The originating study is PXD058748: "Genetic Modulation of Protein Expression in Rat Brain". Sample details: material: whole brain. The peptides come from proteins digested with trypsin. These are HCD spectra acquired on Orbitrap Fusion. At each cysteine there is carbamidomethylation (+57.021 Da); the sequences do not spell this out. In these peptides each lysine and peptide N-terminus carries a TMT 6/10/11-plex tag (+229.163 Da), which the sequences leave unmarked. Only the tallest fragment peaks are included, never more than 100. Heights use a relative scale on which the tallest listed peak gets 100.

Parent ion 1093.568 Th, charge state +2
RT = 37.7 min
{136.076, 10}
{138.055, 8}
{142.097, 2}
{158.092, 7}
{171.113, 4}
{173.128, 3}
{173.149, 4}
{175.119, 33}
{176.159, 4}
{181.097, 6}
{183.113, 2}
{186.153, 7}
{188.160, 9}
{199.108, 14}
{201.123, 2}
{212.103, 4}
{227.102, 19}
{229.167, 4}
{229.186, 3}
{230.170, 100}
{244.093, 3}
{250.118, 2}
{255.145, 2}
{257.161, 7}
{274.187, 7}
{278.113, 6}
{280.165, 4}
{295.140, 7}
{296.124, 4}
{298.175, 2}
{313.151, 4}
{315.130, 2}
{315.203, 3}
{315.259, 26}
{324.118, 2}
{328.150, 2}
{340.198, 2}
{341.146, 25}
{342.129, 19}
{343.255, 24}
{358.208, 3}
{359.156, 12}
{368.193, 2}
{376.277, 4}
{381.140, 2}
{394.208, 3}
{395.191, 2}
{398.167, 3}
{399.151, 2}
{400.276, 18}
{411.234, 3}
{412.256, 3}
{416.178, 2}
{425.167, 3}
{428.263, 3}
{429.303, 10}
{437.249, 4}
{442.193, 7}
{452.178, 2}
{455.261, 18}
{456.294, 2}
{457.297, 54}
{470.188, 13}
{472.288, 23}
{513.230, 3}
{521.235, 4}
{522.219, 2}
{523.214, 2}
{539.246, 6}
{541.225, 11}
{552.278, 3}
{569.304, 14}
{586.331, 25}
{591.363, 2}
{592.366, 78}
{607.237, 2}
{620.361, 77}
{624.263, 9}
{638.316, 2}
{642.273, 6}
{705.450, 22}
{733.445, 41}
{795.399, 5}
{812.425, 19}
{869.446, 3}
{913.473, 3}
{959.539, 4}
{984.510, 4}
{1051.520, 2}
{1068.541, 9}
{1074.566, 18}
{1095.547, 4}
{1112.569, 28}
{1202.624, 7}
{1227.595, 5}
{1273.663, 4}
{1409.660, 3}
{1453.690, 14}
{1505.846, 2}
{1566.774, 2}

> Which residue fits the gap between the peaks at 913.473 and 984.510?
Between the peaks lies a gap of 71.037, matching alanine (A), for which the residue mass is 71.037.

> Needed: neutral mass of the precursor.
2185.121 Da, where the mass equals 2 times (m/z − 1.00728).

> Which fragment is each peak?
| m/z | ion |
|---|---|
| 136.08 | Imm-Y |
| 158.09 | y1-NH3 |
| 171.11 | internal-TP-CO |
| 173.13 | internal-TV-CO |
| 175.12 | y1 |
| 181.10 | internal-TP-H2O |
| 183.11 | internal-TV-H2O |
| 199.11 | internal-TP |
| 201.12 | internal-TV |
| 212.10 | internal-NP |
| 227.10 | internal-PE |
| 230.17 | tag ion |
| 244.09 | internal-DQ |
| 257.16 | y2-NH3 |
| 274.19 | y2 |
| 278.11 | internal-GGY |
| 280.17 | internal-PTV-H2O |
| 295.14 | internal-NPT-H2O |
| 298.18 | internal-PTV |
| 313.15 | internal-NPT |
| 315.13 | internal-DQA |
| 315.26 | a1 |
| 324.12 | internal-PED-H2O |
| 328.15 | internal-TPE |
| 341.15 | internal-PEN |
| 342.13 | internal-PED |
| 343.26 | b1 |
| 358.21 | y3-NH3 |
| 400.28 | b2 |
| 416.18 | internal-DQAT |
| 429.30 | a3 |
| 442.19 | internal-TPEN |
| 455.26 | y4-NH3 |
| 457.30 | b3 |
| 470.19 | internal-PEDQ |
| 472.29 | y4 |
| 539.25 | internal-PENPT |
| 541.23 | internal-PEDQA |
| 569.30 | y5-NH3 |
| 586.33 | y5 |
| 592.37 | a4 |
| 620.36 | b4 |
| 638.32 | internal-PENPTV |
| 642.27 | internal-PEDQAT |
| 705.45 | a5 |
| 733.45 | b5 |
| 795.40 | y7-NH3 |
| 812.43 | y7 |
| 913.47 | y8 |
| 959.54 | b7 |
| 984.51 | y9 |
| 1074.57 | b8 |
| 1095.55 | y10-NH3 |
| 1112.57 | y10 |
| 1202.62 | b9 |
| 1227.60 | y11 |
| 1273.66 | b10 |
| 1453.69 | y13 |
| 1566.77 | y14 |

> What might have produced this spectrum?
LGGYLPEDQATPENPTVR
Reliability: very strong, 99%
Competing matches: n/a